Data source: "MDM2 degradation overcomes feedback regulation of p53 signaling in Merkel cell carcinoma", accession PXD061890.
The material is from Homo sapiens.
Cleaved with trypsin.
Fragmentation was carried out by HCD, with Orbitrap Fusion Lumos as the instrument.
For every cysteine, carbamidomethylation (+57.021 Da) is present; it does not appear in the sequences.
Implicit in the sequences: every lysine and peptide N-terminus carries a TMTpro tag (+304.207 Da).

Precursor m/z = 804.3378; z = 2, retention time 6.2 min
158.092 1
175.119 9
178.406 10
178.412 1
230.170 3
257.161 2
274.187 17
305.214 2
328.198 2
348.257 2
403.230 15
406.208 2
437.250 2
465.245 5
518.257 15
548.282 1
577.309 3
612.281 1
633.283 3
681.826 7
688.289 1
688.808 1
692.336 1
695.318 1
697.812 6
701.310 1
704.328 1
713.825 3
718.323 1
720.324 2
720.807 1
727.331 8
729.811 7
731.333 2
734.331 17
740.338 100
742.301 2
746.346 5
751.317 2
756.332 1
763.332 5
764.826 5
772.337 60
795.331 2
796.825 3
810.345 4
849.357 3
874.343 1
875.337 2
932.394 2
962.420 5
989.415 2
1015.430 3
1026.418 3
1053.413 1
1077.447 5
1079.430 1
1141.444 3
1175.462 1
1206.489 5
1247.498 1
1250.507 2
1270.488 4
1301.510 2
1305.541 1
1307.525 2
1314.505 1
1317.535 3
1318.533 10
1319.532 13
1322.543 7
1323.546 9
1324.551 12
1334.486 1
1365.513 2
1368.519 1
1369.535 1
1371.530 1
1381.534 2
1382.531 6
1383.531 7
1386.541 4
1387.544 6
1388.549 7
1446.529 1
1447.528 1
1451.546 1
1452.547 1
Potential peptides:
1. CM(+15.99)M(+15.99)DTDDEVR (prob. 99%)
Modifications: oxidation on M2 and oxidation on M3
Formula: C55[13C]7H103N15[15N]2O26S3
Monoisotopic mass: 1606.6598 Da
Precursor error: +0.8 ppm
Intensity explained: 36%
Cleavages seen: 9 of 9
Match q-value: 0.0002
Species: Homo sapiens
Residues whose order the peaks leave open: none
Fragment matches: 772.337 = prec-CH4SO(2+), 734.331 = y6, 274.187 = y2, 518.257 = y4, 403.230 = y3, 175.119 = y1, 465.245 = b1, 810.345 = b4-CH4SO, 1270.488 = b8-CH4SO, 1141.444 = b7-CH4SO, 1026.418 = b6-CH4SO, 633.283 = y5, 849.357 = y7, 257.161 = y2-NH3, 932.394 = y8-CH4SO, 305.214 = whole tag, 795.331 = prec-H2O(2+), 437.250 = a1, 1079.430 = y9-CH4SO, 548.282 = b2-CH4SO, 612.281 = b2, 1334.486 = b8, 158.092 = y1-NH3, 874.343 = b4, 695.318 = b3-CH4SO